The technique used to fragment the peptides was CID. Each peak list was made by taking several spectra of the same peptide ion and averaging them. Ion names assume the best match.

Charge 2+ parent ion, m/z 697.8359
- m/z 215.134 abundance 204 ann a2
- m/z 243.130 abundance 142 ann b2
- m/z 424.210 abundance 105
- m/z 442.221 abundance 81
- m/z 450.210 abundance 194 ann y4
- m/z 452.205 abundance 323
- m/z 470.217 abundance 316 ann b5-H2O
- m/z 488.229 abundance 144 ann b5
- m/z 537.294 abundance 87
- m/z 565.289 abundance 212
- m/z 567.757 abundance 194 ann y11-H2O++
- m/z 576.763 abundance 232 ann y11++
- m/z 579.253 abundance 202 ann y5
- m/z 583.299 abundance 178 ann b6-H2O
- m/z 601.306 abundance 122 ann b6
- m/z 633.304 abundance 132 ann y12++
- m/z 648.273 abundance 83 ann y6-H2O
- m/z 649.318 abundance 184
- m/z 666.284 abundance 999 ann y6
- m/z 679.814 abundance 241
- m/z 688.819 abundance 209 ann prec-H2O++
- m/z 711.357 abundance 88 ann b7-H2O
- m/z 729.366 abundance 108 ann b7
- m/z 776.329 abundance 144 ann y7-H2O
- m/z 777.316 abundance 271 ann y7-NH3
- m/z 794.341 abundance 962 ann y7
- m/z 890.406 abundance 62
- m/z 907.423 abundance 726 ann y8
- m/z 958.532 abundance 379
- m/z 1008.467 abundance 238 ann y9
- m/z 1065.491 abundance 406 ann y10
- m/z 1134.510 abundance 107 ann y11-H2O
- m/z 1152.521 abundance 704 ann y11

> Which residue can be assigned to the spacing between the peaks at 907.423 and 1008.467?
The residue matching the gap of 101.044 is threonine (T), residue mass 101.048.

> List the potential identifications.
ELSGTLQSETDSK
Confidence: 0.99

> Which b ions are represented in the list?
b2, b5, b6 and b7.

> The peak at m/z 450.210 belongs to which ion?
It is y4 at m/z 450.210: the last 4 residues (TDSK), charge 1+.

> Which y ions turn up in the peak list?
y4, y5, y6, y7, y8, y9, y10, y11 and y12.

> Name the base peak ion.
The annotation at m/z 666.284 is y6, which stands for the last 6 residues (SETDSK), charge 1+.